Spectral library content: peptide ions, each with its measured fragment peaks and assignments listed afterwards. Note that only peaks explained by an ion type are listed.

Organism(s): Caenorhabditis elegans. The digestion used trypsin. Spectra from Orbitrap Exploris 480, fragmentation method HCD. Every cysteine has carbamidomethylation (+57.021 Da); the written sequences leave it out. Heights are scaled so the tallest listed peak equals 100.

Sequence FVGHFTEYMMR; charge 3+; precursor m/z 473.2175
	977.42[26.59] (y(7))
	959.40[3.89] (y(7)-H2O)
	729.30[13.10] (y(5))
	635.78[4.55] (y(10)²⁺)
	600.26[14.76] (y(4))
	586.26[8.03] (y(9)²⁺)
	557.74[10.11] (y(8)²⁺)
	437.20[12.67] (y(3))
	342.16[3.98] (GHF internal)
	306.16[5.38] (y(2))
	294.15[9.16] (VGH internal)
	219.15[22.02] (a(2))
	195.09[23.22] (GH internal)
	175.12[13.09] (y(1))
	167.09[10.14] (GH-CO internal)
	136.08[14.71] (imm. Y)
	120.08[100.00] (imm. F)
Conf.: 99%

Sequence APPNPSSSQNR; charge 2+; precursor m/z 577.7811
	986.46[97.56] (y(9))
	969.43[3.22] (y(9)-NH3)
	889.41[11.59] (y(8))
	775.36[47.56] (y(7))
	758.34[1.47] (y(7)-NH3)
	678.31[3.93] (y(6))
	569.26[7.97] (parent-NH3²⁺)
	542.26[100.00] (y(10)²⁺)
	533.75[4.25] (y(10)-NH3²⁺)
	504.25[2.08] (y(4))
	493.73[11.72] (y(9)²⁺)
	485.22[1.21] (y(9)-NH3²⁺)
	445.21[2.04] (y(8)²⁺)
	417.22[1.49] (y(3))
	388.18[4.73] (y(7)²⁺)
	380.19[6.32] (b(4))
	352.20[3.11] (a(4))
	309.15[5.57] (PPN internal)
	266.15[2.93] (b(3))
	216.10[4.56] (SQ internal)
	212.10[12.78] (PN internal)
	195.11[1.22] (PP internal)
	184.11[3.10] (PN-CO internal)
	175.12[2.15] (y(1))
	169.10[34.35] (b(2))
	141.10[52.64] (a(2))
Conf.: 99%

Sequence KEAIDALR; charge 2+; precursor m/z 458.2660
	787.43[100.00] (y(7))
	769.42[9.73] (y(7)-H2O)
	658.38[96.73] (y(6))
	587.35[17.93] (y(5))
	557.29[3.42] (b(5))
	474.26[22.22] (y(4))
	449.75[31.18] (parent-NH3²⁺)
	359.24[23.78] (y(3))
	342.21[1.67] (y(3)-NH3)
	329.18[5.04] (b(3))
	312.15[8.68] (b(3)-NH3)
	311.17[2.33] (b(3)-H2O)
	300.15[1.41] (AID internal)
	288.20[2.31] (y(2))
	271.18[2.27] (y(2)-NH3)
	258.14[9.63] (b(2))
	241.11[9.24] (b(2)-NH3)
	240.13[19.60] (b(2)-H2O)
	213.12[7.57] (b(4)-NH3²⁺)
	175.12[16.35] (y(1))
	158.09[4.21] (y(1)-NH3)
Conf.: 99%